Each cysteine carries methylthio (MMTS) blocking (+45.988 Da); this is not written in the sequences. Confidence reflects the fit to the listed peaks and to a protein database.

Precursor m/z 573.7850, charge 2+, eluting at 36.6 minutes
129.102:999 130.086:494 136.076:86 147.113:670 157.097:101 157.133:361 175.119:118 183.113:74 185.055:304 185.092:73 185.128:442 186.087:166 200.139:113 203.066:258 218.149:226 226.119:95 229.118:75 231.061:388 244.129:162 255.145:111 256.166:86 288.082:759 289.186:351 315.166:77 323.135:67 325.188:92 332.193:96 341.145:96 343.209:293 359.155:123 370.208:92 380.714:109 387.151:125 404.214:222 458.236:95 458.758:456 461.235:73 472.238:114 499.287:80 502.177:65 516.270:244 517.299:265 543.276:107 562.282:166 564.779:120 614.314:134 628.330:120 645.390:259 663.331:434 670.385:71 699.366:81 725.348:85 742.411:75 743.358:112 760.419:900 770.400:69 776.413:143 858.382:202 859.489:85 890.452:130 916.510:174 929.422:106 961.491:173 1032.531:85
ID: DDGVDKLDAAK, probability 0.99
Calculated monoisotopic mass: 1145.5564 Da
Error: -0.9 ppm
Bonds covered: 10 of 10
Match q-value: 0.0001
Order not fixed by the main ion series: none
Peaks accounted for: 129.10 (y1-H2O); 760.42 (y7); 288.08 (b3); 147.11 (y1); 130.09 (y1-NH3); 458.76 (y9 2+); 231.06 (b2); 289.19 (y3); 517.30 (y5); 645.39 (y6); 203.07 (a2); 516.27 (y10 2+); 218.15 (y2); 404.21 (y4); 858.38 (b8); 916.51 (y9); 244.13 (internal-DK); 387.15 (b4); 359.16 (a4); 564.78 (parent-H2O 2+); 472.24 (internal-DKLD); 200.14 (y2-H2O); 743.36 (b7); 380.71 (y7 2+); 929.42 (b9); 157.10 (internal-GV); 859.49 (y8); 725.35 (b7-H2O); 499.29 (y5-H2O); 229.12 (internal-LD); 742.41 (y7-H2O); 502.18 (b5)
Probable second peptide in the scan: LAANITTEQGK (2+), giving 185.13 (b2); 256.17 (b3); 332.19 (y3); 370.21 (b4); 461.24 (y4); 562.28 (y5); 663.33 (y6); 776.41 (y7); 890.45 (y8); 961.49 (y9); 1032.53 (y10)

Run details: The biological material was derived from Marchantia polymorpha. Peptides were generated by digestion with trypsin. The spectra come from Orbitrap Exploris 480, and fragmentation was by HCD.